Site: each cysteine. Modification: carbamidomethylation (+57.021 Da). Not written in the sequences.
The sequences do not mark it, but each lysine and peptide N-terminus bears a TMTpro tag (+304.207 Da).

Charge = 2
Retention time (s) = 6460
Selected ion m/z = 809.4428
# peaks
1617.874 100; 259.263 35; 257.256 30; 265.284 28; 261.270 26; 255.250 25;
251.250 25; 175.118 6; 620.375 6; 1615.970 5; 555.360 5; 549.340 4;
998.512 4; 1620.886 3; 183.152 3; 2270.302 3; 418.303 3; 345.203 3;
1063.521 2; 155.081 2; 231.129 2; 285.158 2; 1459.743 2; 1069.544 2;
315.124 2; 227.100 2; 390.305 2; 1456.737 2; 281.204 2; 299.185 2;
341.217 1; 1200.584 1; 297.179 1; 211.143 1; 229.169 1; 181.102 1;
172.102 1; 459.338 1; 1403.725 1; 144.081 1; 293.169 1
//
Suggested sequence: LMAPGCEPLAVR, 0.90
Mods: only the fixed ones
Calculated monoisotopic mass: 1616.8703 Da
Bond coverage: 5 of 11
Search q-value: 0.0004
Protein: L-fucose kinase (Fcsk, A0A8C2QQ86)
Organism: Cricetulus griseus
Measured neutral mass: 1616.871 Da
Residues the ladder does not order: P4-E7, P8-V11
Peak annotations: 175.12 (y1); 390.31 (a1); 549.34 (b2); 555.36 (y5); 620.38 (b3); 998.51 (y9); 1063.52 (b7); 1069.54 (y10); 1200.58 (y11); 1617.87 (prec)

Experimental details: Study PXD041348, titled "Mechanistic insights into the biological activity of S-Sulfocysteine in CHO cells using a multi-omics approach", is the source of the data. The specimen is from Cricetulus griseus. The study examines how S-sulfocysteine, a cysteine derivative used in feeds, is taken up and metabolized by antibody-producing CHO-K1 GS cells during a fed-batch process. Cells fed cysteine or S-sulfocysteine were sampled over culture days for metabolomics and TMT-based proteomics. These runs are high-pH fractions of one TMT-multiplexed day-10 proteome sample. Conditions of this sample: run type: fraction series; strain: CHO-K1 GS; material: cells; extract: tryptic peptides, high pH reversed-phase fraction; fraction: fraction 3. The proteins had been digested by trypsin. Instrument: timsTOF Pro.